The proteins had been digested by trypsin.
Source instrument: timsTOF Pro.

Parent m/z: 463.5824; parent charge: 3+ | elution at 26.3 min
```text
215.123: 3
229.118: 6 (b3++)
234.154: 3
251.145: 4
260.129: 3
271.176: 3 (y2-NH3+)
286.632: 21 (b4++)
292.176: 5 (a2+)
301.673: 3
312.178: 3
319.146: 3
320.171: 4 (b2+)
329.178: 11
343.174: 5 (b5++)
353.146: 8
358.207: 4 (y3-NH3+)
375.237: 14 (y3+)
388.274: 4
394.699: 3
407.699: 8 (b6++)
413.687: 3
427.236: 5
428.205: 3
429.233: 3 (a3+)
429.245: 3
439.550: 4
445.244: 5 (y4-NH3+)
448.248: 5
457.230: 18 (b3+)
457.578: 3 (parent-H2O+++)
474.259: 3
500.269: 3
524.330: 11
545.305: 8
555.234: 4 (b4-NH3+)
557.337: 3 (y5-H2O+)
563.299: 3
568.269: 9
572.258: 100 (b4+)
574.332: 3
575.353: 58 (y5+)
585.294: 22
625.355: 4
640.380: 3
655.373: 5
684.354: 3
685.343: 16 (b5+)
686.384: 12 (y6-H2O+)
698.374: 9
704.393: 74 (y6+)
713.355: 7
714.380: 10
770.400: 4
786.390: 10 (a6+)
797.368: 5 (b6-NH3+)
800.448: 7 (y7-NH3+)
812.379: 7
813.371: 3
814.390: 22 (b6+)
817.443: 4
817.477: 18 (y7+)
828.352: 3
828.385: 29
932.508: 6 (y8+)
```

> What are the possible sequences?
RYHDIEISSIR (high)

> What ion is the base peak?
m/z: 572.258 | Ion: b4+ | Description: the first 4 residues (RYHD), charge 1+